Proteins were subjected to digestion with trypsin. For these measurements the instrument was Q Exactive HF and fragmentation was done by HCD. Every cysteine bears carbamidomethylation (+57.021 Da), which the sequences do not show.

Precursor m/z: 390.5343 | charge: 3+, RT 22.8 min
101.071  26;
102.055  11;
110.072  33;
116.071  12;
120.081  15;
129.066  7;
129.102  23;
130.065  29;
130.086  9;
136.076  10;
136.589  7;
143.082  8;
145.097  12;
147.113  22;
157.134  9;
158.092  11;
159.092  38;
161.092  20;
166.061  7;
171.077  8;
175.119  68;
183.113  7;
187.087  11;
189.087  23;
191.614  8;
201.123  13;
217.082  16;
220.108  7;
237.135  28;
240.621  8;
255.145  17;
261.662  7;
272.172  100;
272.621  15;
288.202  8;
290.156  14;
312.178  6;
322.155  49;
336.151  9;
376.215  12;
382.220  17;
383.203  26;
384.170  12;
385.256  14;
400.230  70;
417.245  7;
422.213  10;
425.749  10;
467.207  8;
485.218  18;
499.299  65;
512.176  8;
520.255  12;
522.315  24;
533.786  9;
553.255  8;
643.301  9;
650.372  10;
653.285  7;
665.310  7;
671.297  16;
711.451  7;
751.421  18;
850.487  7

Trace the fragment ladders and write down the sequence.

Precursor at m/z 390.5343 and 3+, hence neutral mass 1168.581 Da.

y series (read from the C-terminus; start 19.018, water plus a proton):
y1 175.119: +156.101 = R
y2 272.172: +97.053 = P
y3 400.230: +128.058 = Q
y4 499.299: +99.069 = V
What is left from the last y ion to MH+: 670.29 = a gap, not read here

b series, read from the N-terminus, beginning at a proton (1.007):
b2 237.135: +236.128 = a gap (could be H + V, in either order)
b3 384.170: +147.035 = M(+15.99)
b4 485.218: +101.048 = T
b5 671.297: +186.079 = W

Reading, N- to C-terminus: {236.128}M(ox)TWVQPR (unresolved stretches are given as masses).

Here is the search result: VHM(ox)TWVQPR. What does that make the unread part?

- VH: calculated 236.127, observed 236.128
Its calculated mass is 1168.581 Da, and the precursor gives 1168.581.

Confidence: 0.99
Annotated peaks: 101.07 = immonium Q; 110.07 = immonium H; 136.59 = y2++; 158.09 = y1-NH3+; 159.09 = immonium W; 175.12 = y1+; 237.14 = b2+; 255.15 = y2-NH3+; 272.17 = y2+; 336.15 = b5++; 382.22 = y3-H2O+; 383.20 = y3-NH3+; 384.17 = b3+; 400.23 = y3+; 467.21 = b4-H2O+; 485.22 = b4+; 499.30 = y4+; 643.30 = a5+; 653.29 = b5-H2O+; 671.30 = b5+